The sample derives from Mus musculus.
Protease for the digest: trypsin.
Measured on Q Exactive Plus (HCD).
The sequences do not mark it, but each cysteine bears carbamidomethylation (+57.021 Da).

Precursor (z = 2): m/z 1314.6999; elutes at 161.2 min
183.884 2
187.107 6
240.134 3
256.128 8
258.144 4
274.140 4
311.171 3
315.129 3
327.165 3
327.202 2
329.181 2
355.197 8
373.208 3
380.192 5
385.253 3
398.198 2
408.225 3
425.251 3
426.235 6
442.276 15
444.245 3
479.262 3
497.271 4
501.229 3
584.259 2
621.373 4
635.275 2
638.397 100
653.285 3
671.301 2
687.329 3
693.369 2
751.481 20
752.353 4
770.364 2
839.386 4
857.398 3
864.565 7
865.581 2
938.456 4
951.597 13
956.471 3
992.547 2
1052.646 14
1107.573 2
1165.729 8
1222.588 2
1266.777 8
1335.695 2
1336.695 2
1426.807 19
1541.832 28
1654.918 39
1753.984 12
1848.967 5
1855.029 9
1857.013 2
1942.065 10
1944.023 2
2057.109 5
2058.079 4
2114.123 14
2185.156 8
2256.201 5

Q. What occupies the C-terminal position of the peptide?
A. Arginine, R.

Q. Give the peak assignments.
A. 385.253 -> y3, 442.276 -> y4, 638.397 -> y6, 751.481 -> y7, 864.565 -> y8, 951.597 -> y9, 1052.646 -> y10, 1165.729 -> y11, 1266.777 -> y12, 1426.807 -> y13, 1541.832 -> y14, 1654.918 -> y15, 1753.984 -> y16, 1855.029 -> y17, 1942.065 -> y18, 2057.109 -> y19, 2114.123 -> y20, 2185.156 -> y21, 2256.201 -> y22, 187.107 -> b2, 274.140 -> b3, 373.208 -> b4, 444.245 -> b5, 687.329 -> b8, 425.251 -> y4-NH3, 621.373 -> y6-NH3, 256.128 -> b3-H2O, 355.197 -> b4-H2O, 426.235 -> b5-H2O, 497.271 -> b6-H2O, 857.398 -> b10-H2O, 956.471 -> b11-H2O, 240.134 -> internal SVA-H2O, 258.144 -> internal SVA, 315.129 -> internal AAGD, 329.181 -> internal SVAA

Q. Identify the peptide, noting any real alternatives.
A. SVSVAAGDSTVLN[Deamidated]CTLTSLLPVGPIR (0.99)

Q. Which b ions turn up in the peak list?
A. b2, b3, b4, b5 and b8.

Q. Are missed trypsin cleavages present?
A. No missed sites.

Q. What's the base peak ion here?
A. The peak at m/z 638.397 is the ion y6, which here means the last 6 residues (PVGPIR), charge 1+.